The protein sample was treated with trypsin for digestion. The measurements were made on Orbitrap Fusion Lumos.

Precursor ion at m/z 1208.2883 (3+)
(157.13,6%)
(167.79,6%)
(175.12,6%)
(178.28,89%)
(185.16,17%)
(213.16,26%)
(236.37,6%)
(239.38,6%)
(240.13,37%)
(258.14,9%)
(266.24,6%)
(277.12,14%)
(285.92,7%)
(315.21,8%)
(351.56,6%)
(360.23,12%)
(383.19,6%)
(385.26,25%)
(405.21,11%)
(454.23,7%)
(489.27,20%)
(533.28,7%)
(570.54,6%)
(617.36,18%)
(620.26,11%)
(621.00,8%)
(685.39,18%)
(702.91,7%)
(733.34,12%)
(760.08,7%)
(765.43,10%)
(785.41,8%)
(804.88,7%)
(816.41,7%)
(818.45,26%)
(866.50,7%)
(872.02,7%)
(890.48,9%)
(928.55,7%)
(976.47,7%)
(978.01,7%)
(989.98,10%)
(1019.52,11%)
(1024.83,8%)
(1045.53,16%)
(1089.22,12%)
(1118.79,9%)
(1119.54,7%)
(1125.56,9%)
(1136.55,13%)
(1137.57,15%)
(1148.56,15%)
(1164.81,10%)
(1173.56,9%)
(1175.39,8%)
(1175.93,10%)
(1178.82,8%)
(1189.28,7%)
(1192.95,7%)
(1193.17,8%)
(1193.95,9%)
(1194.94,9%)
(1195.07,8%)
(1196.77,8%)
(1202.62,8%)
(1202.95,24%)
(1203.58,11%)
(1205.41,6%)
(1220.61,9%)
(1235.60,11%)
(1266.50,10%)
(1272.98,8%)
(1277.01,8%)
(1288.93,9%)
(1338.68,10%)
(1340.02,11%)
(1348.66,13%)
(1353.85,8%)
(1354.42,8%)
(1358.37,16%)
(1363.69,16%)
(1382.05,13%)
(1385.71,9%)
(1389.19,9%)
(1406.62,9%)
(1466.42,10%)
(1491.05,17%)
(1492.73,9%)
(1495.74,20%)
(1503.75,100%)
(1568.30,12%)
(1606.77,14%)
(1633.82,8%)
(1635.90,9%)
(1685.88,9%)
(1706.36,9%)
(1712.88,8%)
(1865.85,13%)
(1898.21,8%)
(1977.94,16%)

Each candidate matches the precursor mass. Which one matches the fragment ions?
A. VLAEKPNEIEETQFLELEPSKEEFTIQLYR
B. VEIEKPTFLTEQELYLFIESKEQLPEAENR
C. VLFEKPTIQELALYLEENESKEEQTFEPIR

C (VLFEKPTIQELALYLEENESKEEQTFEPIR).

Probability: 99%
Identified fragments: 175.12 = y1; 385.26 = y3; 890.48 = y7; 1019.52 = y8; 1148.56 = y9; 1363.69 = y11; 1492.73 = y12; 1606.77 = y13; 1977.94 = y16; 1503.75 = y25^2; 1137.57 = y28^3; 213.16 = b2; 360.23 = b3; 489.27 = b4; 617.36 = b5; 928.55 = b8; 685.39 = b12^2; 185.16 = a2; 1202.62 = precursor-NH3^3; 405.21 = FEK internal; 1202.95 = precursor-NH3^3 iso1